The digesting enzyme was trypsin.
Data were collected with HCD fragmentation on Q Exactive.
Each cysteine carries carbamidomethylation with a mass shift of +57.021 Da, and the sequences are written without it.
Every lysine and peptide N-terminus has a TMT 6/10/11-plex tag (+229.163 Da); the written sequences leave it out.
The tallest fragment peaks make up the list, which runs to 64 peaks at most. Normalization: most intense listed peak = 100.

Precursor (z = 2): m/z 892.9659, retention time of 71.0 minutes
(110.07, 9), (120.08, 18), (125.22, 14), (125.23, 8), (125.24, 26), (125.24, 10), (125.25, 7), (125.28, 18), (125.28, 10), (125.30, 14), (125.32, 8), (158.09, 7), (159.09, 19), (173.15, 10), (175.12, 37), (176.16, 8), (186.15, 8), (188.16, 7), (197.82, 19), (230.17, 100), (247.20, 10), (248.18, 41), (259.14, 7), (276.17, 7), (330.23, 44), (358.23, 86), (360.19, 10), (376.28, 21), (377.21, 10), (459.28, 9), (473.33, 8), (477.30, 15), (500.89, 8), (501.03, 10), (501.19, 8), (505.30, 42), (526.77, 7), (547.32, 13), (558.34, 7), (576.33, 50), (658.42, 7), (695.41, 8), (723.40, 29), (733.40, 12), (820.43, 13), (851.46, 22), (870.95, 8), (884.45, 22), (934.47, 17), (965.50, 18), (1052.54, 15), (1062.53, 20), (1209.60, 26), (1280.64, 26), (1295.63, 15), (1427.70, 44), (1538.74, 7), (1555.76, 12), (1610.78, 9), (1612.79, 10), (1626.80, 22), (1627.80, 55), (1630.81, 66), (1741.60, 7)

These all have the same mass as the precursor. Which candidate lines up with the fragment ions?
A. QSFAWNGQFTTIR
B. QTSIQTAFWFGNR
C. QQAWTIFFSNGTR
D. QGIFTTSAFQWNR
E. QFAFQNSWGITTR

QFAFQNSWGITTR, labeled E. Ion matches (b and y): 4 for A, 4 for B, 4 for C, 3 for D and 19 for E.

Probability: 0.99
Fragment assignments: 175.12 -> y1; 276.17 -> y2; 377.21 -> y3; 547.32 -> y5; 733.40 -> y6; 820.43 -> y7; 934.47 -> y8; 1062.53 -> y9; 1209.60 -> y10; 1280.64 -> y11; 1427.70 -> y12; 358.23 -> b1; 505.30 -> b2; 576.33 -> b3; 723.40 -> b4; 851.46 -> b5; 965.50 -> b6; 1052.54 -> b7; 1295.63 -> b9; 158.09 -> y1-NH3; 259.14 -> y2-NH3; 360.19 -> y3-NH3; 330.23 -> a1; 477.30 -> a2; 695.41 -> a4; 884.45 -> precursor-NH3^2; 120.08 -> imm F; 159.09 -> imm W; 230.17 -> intact tag